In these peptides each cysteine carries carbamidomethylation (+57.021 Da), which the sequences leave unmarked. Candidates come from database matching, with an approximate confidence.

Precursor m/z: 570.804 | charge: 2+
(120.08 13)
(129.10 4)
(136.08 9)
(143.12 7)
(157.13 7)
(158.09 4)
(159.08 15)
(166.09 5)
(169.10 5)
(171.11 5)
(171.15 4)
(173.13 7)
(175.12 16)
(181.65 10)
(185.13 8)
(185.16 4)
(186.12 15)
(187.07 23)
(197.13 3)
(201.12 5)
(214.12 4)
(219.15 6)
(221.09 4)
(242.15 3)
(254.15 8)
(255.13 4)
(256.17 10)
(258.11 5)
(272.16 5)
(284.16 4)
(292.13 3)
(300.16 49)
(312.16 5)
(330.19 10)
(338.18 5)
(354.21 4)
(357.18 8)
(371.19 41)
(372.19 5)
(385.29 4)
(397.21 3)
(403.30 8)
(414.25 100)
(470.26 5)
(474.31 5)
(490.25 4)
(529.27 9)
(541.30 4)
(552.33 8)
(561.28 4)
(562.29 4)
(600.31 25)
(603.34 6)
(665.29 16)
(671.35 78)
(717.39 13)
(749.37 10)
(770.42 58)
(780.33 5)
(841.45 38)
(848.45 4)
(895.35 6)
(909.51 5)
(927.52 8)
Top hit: DALAVAADPAAR, probability 99%
Modified residues: none; Molecular formula: C48H81N15O17; Monoisotopic mass: 1139.5935 Da; Explained intensity: 68%; Protein's organism: Mycobacterium tuberculosis; Neutral mass: 1139.593 Da; Residues the ladder does not order: D1-A2, P9-A11
Matched peaks:
(120.08 13) ?
(129.10 4) ?
(136.08 9) ?
(143.12 7) int AV-CO
(157.13 7) int AL-CO
(158.09 4) y1-NH3
(159.08 15) a2
(166.09 5) ?
(169.10 5) int PA
(171.11 5) int AV
(171.15 4) ?
(173.13 7) ?
(175.12 16) y1
(181.65 10) ?
(185.13 8) int AL
(185.16 4) ?
(186.12 15) ?
(187.07 23) b2
(197.13 3) ?
(201.12 5) ?
(214.12 4) ?
(219.15 6) ?
(221.09 4) ?
(242.15 3) int AVA
(254.15 8) ?
(255.13 4) ?
(256.17 10) int ALA
(258.11 5) int AAD
(272.16 5) a3
(284.16 4) ?
(292.13 3) ?
(300.16 49) b3
(312.16 5) ?
(330.19 10) ?
(338.18 5) ?
(354.21 4) ?
(357.18 8) int VAAD
(371.19 41) b4
(372.19 5) ?
(385.29 4) ?
(397.21 3) ?
(403.30 8) ?
(414.25 100) y4
(470.26 5) b5
(474.31 5) ?
(490.25 4) ?
(529.27 9) y5
(541.30 4) b6
(552.33 8) ?
(561.28 4) ?
(562.29 4) parent-NH3++
(600.31 25) y6
(603.34 6) ?
(665.29 16) ?
(671.35 78) y7
(717.39 13) ?
(749.37 10) ?
(770.42 58) y8
(780.33 5) ?
(841.45 38) y9
(848.45 4) ?
(895.35 6) ?
(909.51 5) ?
(927.52 8) ?

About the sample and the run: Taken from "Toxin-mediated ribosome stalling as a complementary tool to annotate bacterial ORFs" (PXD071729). The biological source of the sample is Mycobacterium tuberculosis H37Rv. The proteins underwent trypsin digestion. Instrument = Orbitrap Eclipse.